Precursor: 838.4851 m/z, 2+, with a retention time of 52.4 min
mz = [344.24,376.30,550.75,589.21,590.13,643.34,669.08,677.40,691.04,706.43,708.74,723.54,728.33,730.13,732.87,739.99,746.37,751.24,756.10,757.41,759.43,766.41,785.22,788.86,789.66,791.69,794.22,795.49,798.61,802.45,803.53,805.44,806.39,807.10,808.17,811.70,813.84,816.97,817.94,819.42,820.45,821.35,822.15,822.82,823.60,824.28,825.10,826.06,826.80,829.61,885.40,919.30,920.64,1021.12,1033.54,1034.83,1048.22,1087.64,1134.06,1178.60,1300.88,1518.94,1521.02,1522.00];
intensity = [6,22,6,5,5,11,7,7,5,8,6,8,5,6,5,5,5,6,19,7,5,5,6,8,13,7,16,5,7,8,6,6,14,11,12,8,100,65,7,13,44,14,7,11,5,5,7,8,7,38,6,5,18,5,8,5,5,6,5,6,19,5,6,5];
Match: [+229.1629]-ENK[+42.0106]ITITNDK[+229.1629]
How sure: 98%
Modified residues: a TMT 6/10/11-plex tag on the N-terminus, acetylation on K3 and a TMT 6/10/11-plex tag on K10
Formula: C67[13C]8H128N16[15N]2O24
Monoisotopic mass: 1674.9558 Da
Bond coverage: 5 of 9
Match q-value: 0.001
Residues whose order the peaks leave open: E1-K3, T7-D9
Fragment annotation:
- 829.61: p-H2O²⁺
- 376.30: y1
- 1300.88: b9 or y9-NH3
- 920.64: y6
- 819.42: y5
- 643.34: b3
- 802.45: y5-NH3
- 1033.54: y7
- 706.43: y4
- 728.33: a4

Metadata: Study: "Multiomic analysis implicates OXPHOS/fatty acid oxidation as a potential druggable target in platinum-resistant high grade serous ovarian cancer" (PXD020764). Sample from Homo sapiens. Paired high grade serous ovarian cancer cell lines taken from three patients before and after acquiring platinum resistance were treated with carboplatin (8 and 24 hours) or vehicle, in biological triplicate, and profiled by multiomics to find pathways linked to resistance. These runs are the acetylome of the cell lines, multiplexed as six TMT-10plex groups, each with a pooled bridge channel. Sample details: material: cells; health: high grade serous ovarian cancer; extract: acetyl-lysine peptide enrichment (acetylome); multiplexed conditions: cell line pairs (platinum-sensitive and resistant), carboplatin 8 h, 24 h or vehicle, plus bridge channel. Proteolysis was carried out with trypsin. Spectra from Orbitrap Fusion, fragmentation method CID. Fragments were measured at unit resolution, so match them within 0.5 m/z.